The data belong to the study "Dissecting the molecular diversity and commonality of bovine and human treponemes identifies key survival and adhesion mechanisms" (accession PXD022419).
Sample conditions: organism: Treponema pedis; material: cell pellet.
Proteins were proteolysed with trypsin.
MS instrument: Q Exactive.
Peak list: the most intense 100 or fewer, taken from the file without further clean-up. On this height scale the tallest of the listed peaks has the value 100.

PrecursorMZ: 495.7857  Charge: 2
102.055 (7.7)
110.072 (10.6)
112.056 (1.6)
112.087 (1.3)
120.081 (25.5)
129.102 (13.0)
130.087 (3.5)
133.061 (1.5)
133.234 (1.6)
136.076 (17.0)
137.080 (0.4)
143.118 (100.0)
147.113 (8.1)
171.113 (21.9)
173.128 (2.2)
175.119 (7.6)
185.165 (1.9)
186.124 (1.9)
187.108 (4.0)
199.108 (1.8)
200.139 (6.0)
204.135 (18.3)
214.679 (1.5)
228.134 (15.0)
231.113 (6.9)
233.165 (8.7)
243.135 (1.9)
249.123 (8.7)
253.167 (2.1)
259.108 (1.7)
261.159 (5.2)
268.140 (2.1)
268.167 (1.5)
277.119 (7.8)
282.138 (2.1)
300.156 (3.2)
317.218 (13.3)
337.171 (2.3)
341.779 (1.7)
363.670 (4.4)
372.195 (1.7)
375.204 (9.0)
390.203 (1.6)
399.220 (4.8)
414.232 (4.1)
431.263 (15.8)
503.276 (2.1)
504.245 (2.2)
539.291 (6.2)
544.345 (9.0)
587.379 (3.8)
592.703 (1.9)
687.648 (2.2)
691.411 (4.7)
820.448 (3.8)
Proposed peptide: GIEFINLGK (99%)
Modifications: none
Formula: C46H75N11O13
Monoisotopic mass: 989.5546 Da
Error: +2.3 ppm
Bonds covered: 7 of 8
From protein: 2-dehydropantoate 2-reductase (TPE_0341, S5ZJV2)
Neutral mass: 989.557 Da
Stretches of unproven order: G1-I2
Explained peaks: 102.055: imm. E | 120.081: imm. F | 129.102: y1-H2O | 130.087: y1-NH3 | 143.118: a2 | 147.113: y1 | 171.113: b2 | 186.124: y2-H2O | 187.108: y2-NH3 | 200.139: int(IN-CO) | 204.135: y2 | 228.134: int(IN) | 233.165: int(FI-CO) | 243.135: int(IE) | 249.123: int(EF-CO) | 259.108: int(EF-H2O) | 261.159: int(FI) | 277.119: int(EF) | 300.156: b3 | 317.218: y3 | 372.195: int(IEF-H2O) | 375.204: int(FIN) | 390.203: int(IEF) | 414.232: y4-NH3 | 431.263: y4 | 504.245: int(EFIN) | 544.345: y5 | 691.411: y6 | 820.448: y7